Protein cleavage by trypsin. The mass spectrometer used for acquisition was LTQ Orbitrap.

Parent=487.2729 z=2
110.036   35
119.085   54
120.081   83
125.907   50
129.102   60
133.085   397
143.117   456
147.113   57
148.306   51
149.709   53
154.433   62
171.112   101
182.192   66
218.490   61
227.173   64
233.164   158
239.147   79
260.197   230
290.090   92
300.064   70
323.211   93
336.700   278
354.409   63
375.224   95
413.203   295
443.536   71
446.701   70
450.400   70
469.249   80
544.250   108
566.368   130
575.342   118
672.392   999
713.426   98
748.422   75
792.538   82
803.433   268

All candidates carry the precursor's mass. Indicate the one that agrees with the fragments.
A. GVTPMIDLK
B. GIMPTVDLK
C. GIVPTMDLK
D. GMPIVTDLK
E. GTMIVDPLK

B
How many b and y ions does each candidate match? 3 for A, 8 for B, 5 for C, 4 for D and 2 for E.

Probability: 0.99
Annotated peaks:
129.102: y(1)-H2O
143.117: a(2)
147.113: y(1)
171.112: b(2)
260.197: y(2)
336.700: y(6)++
375.224: y(3)
413.203: internal PTVD
575.342: y(5)
672.392: y(6)
803.433: y(7)